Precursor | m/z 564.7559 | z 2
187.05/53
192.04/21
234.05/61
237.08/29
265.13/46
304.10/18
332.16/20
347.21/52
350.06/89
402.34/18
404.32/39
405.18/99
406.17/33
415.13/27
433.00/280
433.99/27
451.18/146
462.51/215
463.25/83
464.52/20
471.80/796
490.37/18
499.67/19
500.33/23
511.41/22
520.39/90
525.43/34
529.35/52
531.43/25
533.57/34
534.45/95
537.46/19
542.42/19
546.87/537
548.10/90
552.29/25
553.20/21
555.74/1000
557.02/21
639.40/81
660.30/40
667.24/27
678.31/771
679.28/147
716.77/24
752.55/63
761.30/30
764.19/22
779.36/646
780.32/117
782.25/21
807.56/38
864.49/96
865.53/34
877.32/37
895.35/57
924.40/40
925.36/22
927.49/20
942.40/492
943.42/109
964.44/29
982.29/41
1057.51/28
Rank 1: ADYTDTDLSK
Confidence: near certain, 99%
Modified residues: none
Elemental formula: C47H73N11O21
Share of listed intensity explained: 68%
Measured neutral mass: 1127.497 Da
Stretches of unproven order: D5-T6
Matched peaks: 234.05 y2, 347.21 y3, 678.31 y6, 779.36 y7, 942.40 y8, 471.80 y8^2, 1057.51 y9, 529.35 y9^2, 187.05 b2, 350.06 b3, 451.18 b4, 667.24 b6, 782.25 b7, 895.35 b8, 982.29 b9, 660.30 y6-H2O, 761.30 y7-H2O, 924.40 y8-H2O, 520.39 y9-H2O^2, 332.16 b3-H2O, 764.19 b7-H2O, 877.32 b8-H2O, 964.44 b9-H2O, 555.74 p-H2O^2, 679.28 y6 13C, 780.32 y7 13C, 943.42 y8 13C

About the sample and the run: Digested with trypsin. Instrument: LTQ Orbitrap Velos (fragmentation by CID). Expect fragment mass errors of up to 0.5 m/z.